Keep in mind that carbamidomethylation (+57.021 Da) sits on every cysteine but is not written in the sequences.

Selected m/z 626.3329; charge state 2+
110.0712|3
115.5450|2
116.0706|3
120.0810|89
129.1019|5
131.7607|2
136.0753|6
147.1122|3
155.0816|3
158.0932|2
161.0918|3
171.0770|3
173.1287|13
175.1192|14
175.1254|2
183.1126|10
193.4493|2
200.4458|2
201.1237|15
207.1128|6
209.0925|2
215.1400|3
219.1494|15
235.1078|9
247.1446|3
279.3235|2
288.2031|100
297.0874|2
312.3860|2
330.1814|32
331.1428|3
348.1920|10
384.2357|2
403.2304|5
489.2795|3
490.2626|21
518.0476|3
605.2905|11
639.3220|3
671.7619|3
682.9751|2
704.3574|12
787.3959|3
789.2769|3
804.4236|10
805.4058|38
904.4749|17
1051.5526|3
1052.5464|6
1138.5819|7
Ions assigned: 175.1192 (y1 +R), 288.2031 (y2 +L), 403.2304 (y3 +N[+0.9840]), 490.2626 (y4 +S), 605.2905 (y5 +D), 704.3574 (y6 +V), 805.4058 (y7 +T), 904.4749 (y8 +V), 1051.5526 (y9 +F), 1138.5819 (y10 +S), 201.1237 (b2 +LS), 348.1920 (b3 +F), 158.0932 (y1-NH3), 787.3959 (y7-H2O), 183.1126 (b2-H2O), 330.1814 (b3-H2O), 173.1287 (a2), 207.1128 (internal SF-CO), 219.1494 (internal FV-CO), 235.1078 (internal SF), 247.1446 (internal FV), 120.0810 (F immonium)
Possible identities:
- LSFVTVDSN[+0.9840]LR (0.99)
Chemical formula: C55H90N14O19
Precursor error: +0.5 ppm
Matched intensity: 83%
Bonds covered: 10 of 10
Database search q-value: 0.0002
Protein: Alpha-2-macroglobulin (A2M, Q7SIH1)
Position in protein: 350-360
Taxon: Bos taurus
Residues the ladder does not order: none

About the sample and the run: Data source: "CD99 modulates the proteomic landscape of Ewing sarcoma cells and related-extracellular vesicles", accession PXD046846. Source organism: Homo sapiens. Conditions of this sample: strain: TC-71; material: extracellular vesicles from cell culture medium; health: Ewing sarcoma; medium: IMDM with 10% vesicle-depleted fetal bovine serum; time: 24 h conditioning; extract: RIPA lysate, tryptic digest. Enzyme used for proteolysis: trypsin. Instrument of acquisition: Q Exactive.